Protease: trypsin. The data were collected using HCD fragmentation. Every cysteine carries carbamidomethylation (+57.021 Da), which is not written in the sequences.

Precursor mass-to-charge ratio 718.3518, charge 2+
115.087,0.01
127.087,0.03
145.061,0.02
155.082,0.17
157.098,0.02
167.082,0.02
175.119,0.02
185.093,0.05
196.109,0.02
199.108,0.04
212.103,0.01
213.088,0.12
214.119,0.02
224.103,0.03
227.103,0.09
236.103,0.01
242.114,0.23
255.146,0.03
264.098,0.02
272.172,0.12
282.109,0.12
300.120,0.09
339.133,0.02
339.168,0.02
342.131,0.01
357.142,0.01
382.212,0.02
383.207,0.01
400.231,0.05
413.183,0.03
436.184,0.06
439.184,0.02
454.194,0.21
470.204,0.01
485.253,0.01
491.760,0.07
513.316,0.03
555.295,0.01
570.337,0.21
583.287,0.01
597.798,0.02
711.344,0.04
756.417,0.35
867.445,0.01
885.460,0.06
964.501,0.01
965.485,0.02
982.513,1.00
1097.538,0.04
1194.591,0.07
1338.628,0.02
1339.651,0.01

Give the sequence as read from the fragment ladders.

Taking the precursor at m/z 718.3518 with its charge of 2+, we get a neutral mass of 1434.689 Da.

y ladder as read from the C-terminus, with water plus a proton (19.018) as the base:
y1 175.119: +156.101 = R
y2 272.172: +97.053 = P
y3 400.231: +128.059 = Q
y4 513.316: +113.085 = L/I
y5 570.337: +57.021 = G
y6 756.417: +186.080 = W
y7 885.460: +129.043 = E
y8 982.513: +97.053 = P
y9 1097.538: +115.025 = D
y10 1194.591: +97.053 = P
Last y -> MH+ (whole peptide): 241.11 = an open gap

We read the b series from the N-terminus, starting from a proton (1.007):
b2 155.082: +154.075 = a mass that would fit G + P
b3 242.114: +87.032 = S
b4 339.168: +97.054 = P
b5 454.194: +115.026 = D

Sequence with mass gaps: {154.075}SPDPEWGLQPR. L stands for leucine or isoleucine, which have the same mass.

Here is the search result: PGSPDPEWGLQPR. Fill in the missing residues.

PG accounts for the 154.075 gap (calc. 154.074).
Whole peptide: calculated 1434.689 Da, measured 1434.689.

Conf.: firm
Peak assignments: 175.119 (y1) | 272.172 (y2) | 400.231 (y3) | 513.316 (y4) | 570.337 (y5) | 756.417 (y6) | 885.460 (y7) | 982.513 (y8) | 491.760 (y8++) | 1097.538 (y9) | 1194.591 (y10) | 597.798 (y10++) | 155.082 (b2) | 242.114 (b3) | 339.168 (b4) | 454.194 (b5) | 255.146 (y2-NH3) | 383.207 (y3-NH3) | 867.445 (y7-H2O) | 964.501 (y8-H2O) | 965.485 (y8-NH3) | 224.103 (b3-H2O) | 436.184 (b5-H2O) | 127.087 (a2) | 214.119 (a3) | 145.061 (internal GS) | 157.098 (internal SP-CO) | 167.082 (internal SP-H2O) | 185.093 (internal SP) | 199.108 (internal PE-CO) | 213.088 (internal PD) | 227.103 (internal PE) | 282.109 (internal SPD-H2O) | 300.120 (internal SPD) | 342.131 (internal DPE) | 357.142 (internal GSPD) | 413.183 (internal PEW) | 439.184 (internal PDPE) | 470.204 (internal PEWG) | 485.253 (internal WGLQ) | 583.287 (internal PEWGL) | 711.344 (internal PEWGLQ)